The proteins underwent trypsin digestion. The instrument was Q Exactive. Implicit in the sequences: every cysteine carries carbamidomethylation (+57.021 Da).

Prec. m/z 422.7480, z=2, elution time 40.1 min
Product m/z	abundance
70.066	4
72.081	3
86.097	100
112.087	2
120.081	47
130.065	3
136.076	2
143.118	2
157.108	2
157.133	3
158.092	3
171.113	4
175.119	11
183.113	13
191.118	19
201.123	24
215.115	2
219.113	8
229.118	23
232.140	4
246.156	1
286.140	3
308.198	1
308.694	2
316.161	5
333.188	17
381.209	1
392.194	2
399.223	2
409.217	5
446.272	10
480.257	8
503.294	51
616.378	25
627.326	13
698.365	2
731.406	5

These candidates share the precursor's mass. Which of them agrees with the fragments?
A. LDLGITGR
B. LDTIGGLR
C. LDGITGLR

A - LDLGITGR.

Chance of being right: 99%
Fragment assignments:
86.097,L/I immonium
112.087,R-17 immonium
143.118,internal LG-28
157.108,y1-18
158.092,y1-17
171.113,internal LG
175.119,y1
201.123,a2
215.115,y2-17
229.118,b2
232.140,y2
286.140,internal DLG
308.694,y6^2
316.161,y3-17
333.188,y3
381.209,b4-18
399.223,b4
446.272,y4
503.294,y5
616.378,y6
731.406,y7